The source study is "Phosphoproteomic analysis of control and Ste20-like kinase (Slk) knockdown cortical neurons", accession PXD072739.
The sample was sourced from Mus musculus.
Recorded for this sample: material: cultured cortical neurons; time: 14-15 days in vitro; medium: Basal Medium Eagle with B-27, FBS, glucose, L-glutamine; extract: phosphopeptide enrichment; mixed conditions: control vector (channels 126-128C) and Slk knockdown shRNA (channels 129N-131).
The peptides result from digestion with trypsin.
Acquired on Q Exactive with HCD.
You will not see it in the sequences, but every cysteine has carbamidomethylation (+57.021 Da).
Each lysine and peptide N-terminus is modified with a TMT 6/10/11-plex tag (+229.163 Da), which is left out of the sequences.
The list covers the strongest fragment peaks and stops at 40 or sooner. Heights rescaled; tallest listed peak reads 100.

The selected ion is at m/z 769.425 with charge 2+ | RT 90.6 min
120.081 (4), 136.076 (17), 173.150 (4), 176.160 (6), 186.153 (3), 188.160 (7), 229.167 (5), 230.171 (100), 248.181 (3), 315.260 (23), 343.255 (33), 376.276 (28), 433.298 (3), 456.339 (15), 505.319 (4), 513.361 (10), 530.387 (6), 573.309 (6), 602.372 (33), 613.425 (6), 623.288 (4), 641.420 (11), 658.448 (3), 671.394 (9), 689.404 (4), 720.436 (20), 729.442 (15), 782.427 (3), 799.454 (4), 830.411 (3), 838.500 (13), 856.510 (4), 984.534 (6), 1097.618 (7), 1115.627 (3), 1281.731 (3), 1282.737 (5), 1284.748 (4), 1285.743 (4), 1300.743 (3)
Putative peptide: ILGQQS[Phospho]PEK
Reliability: 99%
Next best: none close
Calculated monoisotopic mass: 1536.8319 Da
Explained intensity: 72%
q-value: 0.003
Protein's organism: Mus musculus
Measured neutral mass: 1536.835 Da
Fragment assignments: y_1 +K = 376.276; y_2 +E = 505.319; y_3 +P = 602.372; b_1 +I = 343.255; b_2 +L = 456.339; b_3 +G = 513.361; b_4 +Q = 641.420; y_4-H3PO4 = 671.394; y_5-H3PO4 = 799.454; y_7-H3PO4 = 984.534; y_8-H3PO4 = 1097.618; b_6-H3PO4 = 838.500; a_1 = 315.260; a_4 = 613.425; precursor-H3PO4^2 = 720.436; intact tag = 230.171